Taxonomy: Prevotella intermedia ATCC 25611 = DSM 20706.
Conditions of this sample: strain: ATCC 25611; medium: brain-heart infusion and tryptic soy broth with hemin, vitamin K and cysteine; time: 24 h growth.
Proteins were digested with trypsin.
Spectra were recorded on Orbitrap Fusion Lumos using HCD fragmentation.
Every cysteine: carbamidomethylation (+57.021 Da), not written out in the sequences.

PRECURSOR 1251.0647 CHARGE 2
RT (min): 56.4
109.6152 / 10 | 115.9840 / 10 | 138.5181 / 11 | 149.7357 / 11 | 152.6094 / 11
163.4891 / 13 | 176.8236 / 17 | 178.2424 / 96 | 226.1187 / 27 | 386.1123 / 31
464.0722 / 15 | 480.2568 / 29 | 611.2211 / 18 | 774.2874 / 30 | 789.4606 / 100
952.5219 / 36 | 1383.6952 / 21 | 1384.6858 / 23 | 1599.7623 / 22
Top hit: [Glu->pyro-Glu]-ENCPQYQSESGTWYPVIGTFR
Estimated probability: 40%
Observed mass: 2500.115 Da
Peak assignments: y4 = 480.2568; y7 = 789.4606; y8 = 952.5219; y12 = 1383.6952; y14 = 1599.7623; b3 = 386.1123; b5 = 611.2211; b6 = 774.2874; int. PQ = 226.1187